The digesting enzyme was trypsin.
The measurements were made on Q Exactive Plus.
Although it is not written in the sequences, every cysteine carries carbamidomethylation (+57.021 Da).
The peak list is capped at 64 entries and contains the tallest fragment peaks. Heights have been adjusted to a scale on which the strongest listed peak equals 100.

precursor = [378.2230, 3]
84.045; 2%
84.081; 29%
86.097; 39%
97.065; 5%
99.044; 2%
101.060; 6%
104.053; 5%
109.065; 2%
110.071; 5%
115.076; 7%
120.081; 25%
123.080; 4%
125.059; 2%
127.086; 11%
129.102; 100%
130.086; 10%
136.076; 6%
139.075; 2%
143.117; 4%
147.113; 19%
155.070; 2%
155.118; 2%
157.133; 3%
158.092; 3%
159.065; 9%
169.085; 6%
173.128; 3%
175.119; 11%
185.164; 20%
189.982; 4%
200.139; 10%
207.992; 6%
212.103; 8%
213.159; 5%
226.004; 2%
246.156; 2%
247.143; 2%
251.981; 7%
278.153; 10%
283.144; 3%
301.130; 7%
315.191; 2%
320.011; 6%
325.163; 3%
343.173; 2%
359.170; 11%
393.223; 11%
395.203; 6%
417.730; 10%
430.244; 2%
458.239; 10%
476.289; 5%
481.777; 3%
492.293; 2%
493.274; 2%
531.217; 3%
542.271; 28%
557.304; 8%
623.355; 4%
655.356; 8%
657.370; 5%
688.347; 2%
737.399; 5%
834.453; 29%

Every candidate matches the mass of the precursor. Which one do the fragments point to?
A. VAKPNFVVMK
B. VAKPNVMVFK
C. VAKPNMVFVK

It's A: VAKPNFVVMK. The b and y ion matches total 9 for A, 6 for B and 6 for C.

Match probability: 99%
Peak assignments: 84.08 immonium K-NH3, 104.05 immonium M, 120.08 immonium F, 129.10 y1-H2O+, 130.09 y1-NH3+, 143.12 a2+, 147.11 y1+, 247.14 b5-NH3++, 278.15 y2+, 359.17 int PNF, 417.73 y7++, 458.24 int PNFV, 476.29 y4+, 481.78 y8++, 492.29 b5-H2O+, 493.27 b5-NH3+, 557.30 int PNFVV, 623.36 y5+, 657.37 b6+, 688.35 int PNFVVM, 737.40 y6+, 834.45 y7+